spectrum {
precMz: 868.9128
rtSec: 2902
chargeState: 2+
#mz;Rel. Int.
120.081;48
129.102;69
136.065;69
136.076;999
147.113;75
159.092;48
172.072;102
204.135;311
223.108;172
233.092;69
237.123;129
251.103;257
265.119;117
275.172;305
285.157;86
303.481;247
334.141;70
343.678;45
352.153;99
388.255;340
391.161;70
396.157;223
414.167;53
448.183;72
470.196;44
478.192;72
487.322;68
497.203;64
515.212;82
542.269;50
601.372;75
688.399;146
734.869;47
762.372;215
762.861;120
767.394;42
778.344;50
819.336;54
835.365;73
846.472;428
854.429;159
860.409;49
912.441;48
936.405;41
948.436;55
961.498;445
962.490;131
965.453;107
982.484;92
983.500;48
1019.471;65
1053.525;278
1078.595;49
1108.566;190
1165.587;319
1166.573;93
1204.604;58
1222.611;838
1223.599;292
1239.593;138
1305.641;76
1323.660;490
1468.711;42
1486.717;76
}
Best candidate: YSYTGGFDGTSNVLAGK
Estimated confidence: secure, 99%
PTMs: none
Mass error: +3.3 ppm
Share of listed intensity explained: 69%
Bond coverage: 14 of 16
Organism: Drosophila melanogaster
Neutral mass: 1735.811 Da
Residues whose order the peaks leave open: Y1-S2, G9-T10
Fragment matches: y1 147.11 | y2 204.14 | y3 275.17 | y4 388.26 | y5 487.32 | y6 601.37 | y7 688.40 | y9 846.47 | y10 961.50 | y11 1108.57 | y12 1165.59 | y13 1222.61 | y14 1323.66 | y15 1486.72 | b2 251.10 | b3 414.17 | b4 515.21 | y1-H2O 129.10 | y13-H2O 1204.60 | y14-H2O 1305.64 | y15-H2O 1468.71 | b2-H2O 233.09 | b3-H2O 396.16 | b4-H2O 497.20 | a2 223.11 | precursor-NH3++ 860.41 | internal YT-CO 237.12 | internal YT 265.12 | internal SYT-H2O 334.14 | internal SYT 352.15 | Imm-F 120.08 | Imm-Y 136.08

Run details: The sample was taken from Drosophila melanogaster. Sample conditions: material: cultured cells; medium: Schneider's Drosophila medium; time: 48 h. Proteolysis: trypsin. MS/MS on Q Exactive HF, fragmentation by HCD.